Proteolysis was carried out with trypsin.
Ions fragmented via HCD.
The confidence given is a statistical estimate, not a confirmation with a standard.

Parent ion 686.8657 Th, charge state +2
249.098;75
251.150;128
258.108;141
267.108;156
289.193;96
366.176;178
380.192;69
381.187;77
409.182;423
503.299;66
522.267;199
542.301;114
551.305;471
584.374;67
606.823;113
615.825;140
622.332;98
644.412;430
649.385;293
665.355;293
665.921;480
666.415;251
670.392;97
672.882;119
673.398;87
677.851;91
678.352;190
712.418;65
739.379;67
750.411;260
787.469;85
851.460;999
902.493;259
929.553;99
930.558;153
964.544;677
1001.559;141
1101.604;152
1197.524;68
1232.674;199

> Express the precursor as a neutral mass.
In daltons, 1371.717, from (m/z − 1.00728) × 2.

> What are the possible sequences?
(carb)-VEHLTTFVLDR
Match confidence: secure, 99%

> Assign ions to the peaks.
851.460 y7; 964.544 y8; 551.305 y9^2+; 409.182 b3; 750.411 y6; 522.267 b4; 678.352 parent-NH3^2+; 267.108 int EH; 1101.604 y9; 615.825 y10^2+; 251.150 int HL; 606.823 y10-H2O^2+; 677.851 parent-H2O^2+; 381.187 a3; 249.098 int EH-H2O; 380.192 int EHL